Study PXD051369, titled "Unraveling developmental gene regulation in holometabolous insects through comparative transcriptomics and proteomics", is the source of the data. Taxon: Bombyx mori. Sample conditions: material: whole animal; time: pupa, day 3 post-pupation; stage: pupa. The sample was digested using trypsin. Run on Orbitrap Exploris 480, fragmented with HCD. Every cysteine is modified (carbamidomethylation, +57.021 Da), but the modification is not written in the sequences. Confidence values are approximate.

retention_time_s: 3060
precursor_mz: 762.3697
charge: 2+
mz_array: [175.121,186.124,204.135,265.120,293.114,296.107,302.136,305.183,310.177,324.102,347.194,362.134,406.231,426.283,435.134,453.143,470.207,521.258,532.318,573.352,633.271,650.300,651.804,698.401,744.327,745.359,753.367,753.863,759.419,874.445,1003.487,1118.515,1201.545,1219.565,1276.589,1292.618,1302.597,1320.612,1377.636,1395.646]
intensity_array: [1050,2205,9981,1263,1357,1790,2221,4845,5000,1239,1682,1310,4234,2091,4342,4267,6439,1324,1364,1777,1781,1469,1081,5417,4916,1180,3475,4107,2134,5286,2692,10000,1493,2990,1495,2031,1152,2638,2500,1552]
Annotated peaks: y2 = 204.14 | y3 = 305.18 | y4 = 406.23 | y5 = 521.26 | y6 = 650.30 | b4 = 426.28 | b5 = 573.35 | b7 = 759.42 | b8 = 874.45 | b9 = 1003.49 | b10 = 1118.52 | b11 = 1219.57 | b12 = 1320.61 | b13 = 1377.64 | y2-H2O = 186.12 | y6-NH3 = 633.27 | b11-H2O = 1201.55 | b12-H2O = 1302.60 | b12-H2O²⁺ = 651.80 | a12 = 1292.62 | prec-H2O²⁺ = 753.37 | prec-NH3²⁺ = 753.86
Match: RIGVFGEDEDTTGK 99%
Chemical formula: C64H102N18O25
Error: -1.0 ppm
Cleavages seen: 9 of 13
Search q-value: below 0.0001